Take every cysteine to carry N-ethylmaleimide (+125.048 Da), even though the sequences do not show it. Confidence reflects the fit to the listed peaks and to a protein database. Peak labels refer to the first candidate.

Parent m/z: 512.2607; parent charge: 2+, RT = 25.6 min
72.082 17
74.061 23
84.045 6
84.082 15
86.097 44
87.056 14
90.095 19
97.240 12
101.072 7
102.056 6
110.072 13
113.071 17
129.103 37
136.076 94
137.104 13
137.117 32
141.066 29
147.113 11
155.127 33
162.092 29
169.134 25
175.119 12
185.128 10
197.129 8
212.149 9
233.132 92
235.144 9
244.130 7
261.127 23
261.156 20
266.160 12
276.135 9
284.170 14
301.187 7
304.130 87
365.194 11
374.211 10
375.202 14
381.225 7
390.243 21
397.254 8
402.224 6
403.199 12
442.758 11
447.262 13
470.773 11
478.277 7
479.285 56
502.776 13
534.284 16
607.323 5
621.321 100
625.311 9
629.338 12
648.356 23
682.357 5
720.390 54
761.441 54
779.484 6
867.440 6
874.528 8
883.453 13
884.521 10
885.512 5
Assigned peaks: 147.113 y1 +K, 261.156 y2 +N, 447.262 y4 +SV, 534.284 y5 +S, 621.321 y6 +S, 720.390 y7 +V, 883.453 y8 +Y, 84.045 b1 +[Delta:H(2)C(2)]-G, 141.066 b2 +G, 304.130 b3 +Y, 403.199 b4 +V, 129.103 y1-H2O, 244.130 y2-NH3, 113.071 a2, 276.135 a3, 375.202 a4, 72.082 Imm-V, 84.082 Imm-K-NH3, 87.056 Imm-N, 136.076 Imm-Y
Leading candidate: [Delta:H(2)C(2)]-GGYVSSSVNK [highly likely]
Theoretical neutral mass: 1022.5033 Da; Mass error: +3.5 ppm; Share of listed intensity explained: 44%; Bonds covered: 8 of 9; Neutral mass: 1022.507 Da; Order taken from the database: S7-V8

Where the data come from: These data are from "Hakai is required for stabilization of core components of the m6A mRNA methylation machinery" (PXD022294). The sample comes from Drosophila melanogaster. Enzyme used for proteolysis: trypsin. Instrument and fragmentation method: Q Exactive Plus, HCD.